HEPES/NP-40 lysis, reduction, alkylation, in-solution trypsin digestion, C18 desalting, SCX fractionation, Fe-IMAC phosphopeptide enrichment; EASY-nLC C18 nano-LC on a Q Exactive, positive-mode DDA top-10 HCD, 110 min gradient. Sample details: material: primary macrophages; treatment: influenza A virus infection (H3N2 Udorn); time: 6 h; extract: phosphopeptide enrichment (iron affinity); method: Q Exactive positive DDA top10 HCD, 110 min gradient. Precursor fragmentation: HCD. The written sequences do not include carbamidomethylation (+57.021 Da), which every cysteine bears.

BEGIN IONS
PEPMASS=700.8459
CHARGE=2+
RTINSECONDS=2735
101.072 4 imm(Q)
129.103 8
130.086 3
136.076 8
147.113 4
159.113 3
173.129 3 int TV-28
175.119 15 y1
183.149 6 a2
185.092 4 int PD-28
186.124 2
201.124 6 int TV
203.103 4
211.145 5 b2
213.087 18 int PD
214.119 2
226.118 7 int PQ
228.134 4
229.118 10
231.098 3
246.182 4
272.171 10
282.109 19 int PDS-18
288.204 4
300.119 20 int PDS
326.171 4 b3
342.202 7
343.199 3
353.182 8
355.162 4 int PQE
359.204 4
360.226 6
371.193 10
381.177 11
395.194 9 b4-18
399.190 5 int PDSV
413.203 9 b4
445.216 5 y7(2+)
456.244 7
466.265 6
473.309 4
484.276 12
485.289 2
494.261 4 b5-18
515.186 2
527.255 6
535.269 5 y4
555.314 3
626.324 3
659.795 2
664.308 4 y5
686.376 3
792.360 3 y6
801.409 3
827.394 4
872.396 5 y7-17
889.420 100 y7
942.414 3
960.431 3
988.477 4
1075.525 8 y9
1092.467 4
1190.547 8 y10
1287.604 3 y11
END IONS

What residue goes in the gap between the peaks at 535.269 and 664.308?
Spacing 129.039 -> glutamate (E), residue mass 129.043.

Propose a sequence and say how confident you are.
* LPDSVPQECTVR, high

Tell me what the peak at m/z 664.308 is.
m/z 664.308, ion y5, the last 5 residues (ECTVR), charge 1+.